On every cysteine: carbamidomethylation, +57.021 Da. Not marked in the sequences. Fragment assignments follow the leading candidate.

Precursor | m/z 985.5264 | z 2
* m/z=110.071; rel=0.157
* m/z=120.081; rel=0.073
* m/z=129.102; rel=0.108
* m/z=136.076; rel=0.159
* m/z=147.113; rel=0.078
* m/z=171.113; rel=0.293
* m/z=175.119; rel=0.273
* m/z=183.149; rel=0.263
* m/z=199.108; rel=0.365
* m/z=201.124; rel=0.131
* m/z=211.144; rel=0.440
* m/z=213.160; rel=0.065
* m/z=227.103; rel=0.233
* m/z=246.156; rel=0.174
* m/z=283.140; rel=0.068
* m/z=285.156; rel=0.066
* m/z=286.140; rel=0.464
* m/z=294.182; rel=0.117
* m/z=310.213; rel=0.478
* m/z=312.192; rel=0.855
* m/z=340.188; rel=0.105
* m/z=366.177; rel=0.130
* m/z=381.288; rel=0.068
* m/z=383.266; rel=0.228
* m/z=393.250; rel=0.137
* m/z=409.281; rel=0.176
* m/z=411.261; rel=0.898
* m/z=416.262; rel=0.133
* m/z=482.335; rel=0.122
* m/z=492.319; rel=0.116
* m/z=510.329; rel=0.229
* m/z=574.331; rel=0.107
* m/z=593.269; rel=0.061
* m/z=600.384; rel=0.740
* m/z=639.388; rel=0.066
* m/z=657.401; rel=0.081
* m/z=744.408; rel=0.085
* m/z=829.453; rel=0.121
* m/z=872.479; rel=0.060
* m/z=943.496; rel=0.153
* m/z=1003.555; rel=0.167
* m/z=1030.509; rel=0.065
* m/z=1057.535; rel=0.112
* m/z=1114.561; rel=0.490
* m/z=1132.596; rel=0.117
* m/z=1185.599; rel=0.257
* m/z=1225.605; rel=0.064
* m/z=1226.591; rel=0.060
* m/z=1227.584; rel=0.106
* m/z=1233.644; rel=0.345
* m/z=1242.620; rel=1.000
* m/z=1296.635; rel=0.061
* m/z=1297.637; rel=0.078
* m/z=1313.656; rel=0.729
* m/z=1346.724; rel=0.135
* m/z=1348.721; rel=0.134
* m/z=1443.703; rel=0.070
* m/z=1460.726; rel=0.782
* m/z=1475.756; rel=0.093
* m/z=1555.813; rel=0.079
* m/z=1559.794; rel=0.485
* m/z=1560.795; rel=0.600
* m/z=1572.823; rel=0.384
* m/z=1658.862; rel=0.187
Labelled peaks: 175.119 [y(1)] | 246.156 [y(2)] | 416.262 [y(4)] | 600.384 [y(6)] | 829.453 [y(9)] | 943.496 [y(10)] | 1057.535 [y(11)] | 1114.561 [y(12)] | 1185.599 [y(13)] | 1242.620 [y(14)] | 1313.656 [y(15)] | 1460.726 [y(16)] | 1559.794 [y(17)] | 1658.862 [y(18)] | 199.108 [b(2)] | 312.192 [b(3)] | 411.261 [b(4)] | 510.329 [b(5)] | 657.401 [b(6)] | 1296.635 [y(15)-NH3] | 1443.703 [y(16)-NH3] | 294.182 [b(3)-H2O] | 393.250 [b(4)-H2O] | 492.319 [b(5)-H2O] | 639.388 [b(6)-H2O] | 171.113 [a(2)] | 383.266 [a(4)] | 482.335 [a(5)] | 183.149 [int(PI-CO)] | 211.144 [int(PI)] | 213.160 [int(IV)] | 310.213 [int(PIV)] | 409.281 [int(PIVV)] | 120.081 [Imm-F] | 1297.637 [y(15)-NH3 isotope] | 1560.795 [y(17) isotope]
Suggested sequence: TPIVVFAGAGNNGGDALAVAR
Estimated probability: 99%
Theoretical neutral mass: 1969.0381 Da; Cleavages seen: 15 of 20; Measured neutral mass: 1969.038 Da; Order not shown by the fragments: T1-P2, G13-D15, A16-L17, A18-V19
Apparently also in the isolation window: VADLPEITENTTIITNAR/2 at m/z 986.02, with 286.140 [b(3)] | 574.331 [y(5)] | 1003.555 [y(9)] | 1132.596 [y(10)] | 1233.644 [y(11)] | 1346.724 [y(12)] | 1572.823 [y(14)]

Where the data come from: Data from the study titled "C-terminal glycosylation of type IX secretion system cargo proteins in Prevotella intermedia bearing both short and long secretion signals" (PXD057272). The sample comes from Prevotella intermedia ATCC 25611 = DSM 20706. Sample conditions: strain: ATCC 25611; medium: brain-heart infusion and tryptic soy broth with hemin, vitamin K and cysteine; time: 24 h growth. Peptides were generated by digestion with trypsin. The instrument in this experiment was Orbitrap Fusion Lumos.